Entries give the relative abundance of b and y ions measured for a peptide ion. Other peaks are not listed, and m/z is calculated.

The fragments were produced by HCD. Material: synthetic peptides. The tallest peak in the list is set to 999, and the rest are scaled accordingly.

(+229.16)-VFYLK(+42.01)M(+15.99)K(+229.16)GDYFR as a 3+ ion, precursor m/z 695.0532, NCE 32
• 175.1190: 280 = y1
• 322.1874: 60 = y2
• 329.2386: 280 = b1
• 461.7836: 30 = b5 2+
• 476.3070: 150 = b2
• 485.2507: 999 = y3
• 507.7821: 50 = y6 2+
• 581.2999: 40 = y7 2+
• 639.3704: 150 = b3
• 657.2991: 80 = y5
• 713.9302: 40 = b7 2+
• 722.8947: 40 = y9 2+
• 742.4410: 40 = b8 2+
• 752.4544: 160 = b4
• 799.9545: 549 = b9 2+
• 804.4263: 30 = y10 2+
• 877.9605: 170 = y11 2+
• 881.4861: 70 = b10 2+
• 955.0203: 70 = b11 2+

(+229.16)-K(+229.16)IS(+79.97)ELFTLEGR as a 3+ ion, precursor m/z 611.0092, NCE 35
• 175.1190: 240 = y1
• 232.1404: 999 = y2
• 294.2177: 360 = b1 2+
• 350.7597: 300 = b2 2+
• 361.1830: 60 = y3
• 434.2589: 20 = b3 2+
• 474.2671: 70 = y4
• 498.7802: 70 = b4 2+
• 555.3222: 170 = b5 2+
• 575.3148: 210 = y5
• 587.4281: 40 = b1
• 628.8564: 70 = b6 2+
• 700.5121: 490 = b2
• 722.3832: 250 = y6
• 800.4436: 70 = b9 2+
• 828.9543: 40 = b10 2+
• 835.4672: 160 = y7
• 964.5098: 130 = y8

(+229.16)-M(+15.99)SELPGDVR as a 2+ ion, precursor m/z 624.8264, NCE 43
• 175.1190: 260 = y1
• 274.1874: 999 = y2
• 377.2056: 10 = b1
• 543.2885: 30 = y5
• 656.3726: 40 = y6
• 706.3643: 10 = b4
• 785.4152: 50 = y7
• 872.4472: 30 = y8